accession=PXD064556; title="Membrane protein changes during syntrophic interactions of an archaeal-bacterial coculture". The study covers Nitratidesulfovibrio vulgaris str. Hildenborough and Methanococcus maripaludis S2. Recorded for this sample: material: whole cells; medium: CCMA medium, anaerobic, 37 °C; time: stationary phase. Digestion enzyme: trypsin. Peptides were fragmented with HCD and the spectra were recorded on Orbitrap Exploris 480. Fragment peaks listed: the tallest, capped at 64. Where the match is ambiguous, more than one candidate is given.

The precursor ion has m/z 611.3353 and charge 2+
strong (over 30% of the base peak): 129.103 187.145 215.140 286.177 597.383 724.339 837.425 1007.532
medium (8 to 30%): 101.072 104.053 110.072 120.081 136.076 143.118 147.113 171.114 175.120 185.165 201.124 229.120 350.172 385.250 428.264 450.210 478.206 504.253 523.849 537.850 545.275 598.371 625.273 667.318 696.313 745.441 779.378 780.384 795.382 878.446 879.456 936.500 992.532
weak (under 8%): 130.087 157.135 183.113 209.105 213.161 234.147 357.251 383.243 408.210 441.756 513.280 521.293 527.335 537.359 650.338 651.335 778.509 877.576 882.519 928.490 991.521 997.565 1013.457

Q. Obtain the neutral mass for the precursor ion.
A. Applying (m/z − 1.00728) × 2 yields 1220.656 Da.

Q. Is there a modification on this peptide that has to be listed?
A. No, none.

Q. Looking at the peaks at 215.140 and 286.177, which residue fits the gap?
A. Gap: 71.037 | Match: alanine (A) | Residue mass: 71.037

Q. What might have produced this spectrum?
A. TIAVIGYGSQGR
Estimated confidence: near certain

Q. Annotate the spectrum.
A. [(101.072, "imm Q"), (136.076, "imm Y"), (175.120, "y1"), (187.145, "a2"), (215.140, "b2"), (286.177, "b3"), (357.251, "a4"), (385.250, "b4"), (504.253, "y5"), (667.318, "y6"), (724.339, "y7"), (837.425, "y8"), (936.500, "y9"), (1007.532, "y10")]
Looks chimeric with: EVIVEEISSSK, 2+, precursor 610.33. Ions: y1 147.113, b2 229.120, y2 234.147, y4 408.210, y5 521.293, y6 650.338, y7 779.378, y8 878.446